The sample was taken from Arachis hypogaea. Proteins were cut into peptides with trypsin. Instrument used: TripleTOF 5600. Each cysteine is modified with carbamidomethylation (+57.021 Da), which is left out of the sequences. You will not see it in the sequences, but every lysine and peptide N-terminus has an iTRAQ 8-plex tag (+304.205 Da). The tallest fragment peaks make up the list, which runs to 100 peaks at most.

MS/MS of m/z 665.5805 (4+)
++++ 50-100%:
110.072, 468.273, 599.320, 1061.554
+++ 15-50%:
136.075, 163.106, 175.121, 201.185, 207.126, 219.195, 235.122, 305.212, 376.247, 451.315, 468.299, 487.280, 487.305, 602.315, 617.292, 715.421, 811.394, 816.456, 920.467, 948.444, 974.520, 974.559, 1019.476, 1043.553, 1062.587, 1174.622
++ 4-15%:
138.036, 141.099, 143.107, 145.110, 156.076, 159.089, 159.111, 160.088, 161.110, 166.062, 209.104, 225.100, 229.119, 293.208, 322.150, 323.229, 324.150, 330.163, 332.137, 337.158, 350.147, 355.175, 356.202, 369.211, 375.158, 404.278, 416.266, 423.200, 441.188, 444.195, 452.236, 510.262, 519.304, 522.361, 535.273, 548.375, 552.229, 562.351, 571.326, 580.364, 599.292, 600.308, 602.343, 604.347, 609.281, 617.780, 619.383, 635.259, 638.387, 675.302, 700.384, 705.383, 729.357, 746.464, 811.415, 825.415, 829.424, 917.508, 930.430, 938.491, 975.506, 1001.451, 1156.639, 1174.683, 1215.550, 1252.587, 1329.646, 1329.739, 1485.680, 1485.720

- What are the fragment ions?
  175.121: y1
416.266: y3
487.305: y4
602.315: y5
715.421: y6
816.456: y7
917.508: y8
974.520: y9
1061.554: y10
1174.622: y11
468.273: b1
599.320: b2
811.394: b4
948.444: b5
1019.476: b6
1485.680: b10
1043.553: y10-H2O
1156.639: y11-H2O
930.430: b5-H2O
617.292: b8-H2O++
617.780: b8-NH3++
571.326: a2
209.104: int(HA)
229.119: int(ID)
330.163: int(TID)
350.147: int(PN(+0.98)H)
441.188: int(HAMT)
110.072: immonium H
136.075: immonium Y
305.212: cleaved tag

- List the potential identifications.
  - YMPN(+0.98)HAMTPHISGTTIDAQLR: confident, 98%

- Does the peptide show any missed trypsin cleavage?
  There are none.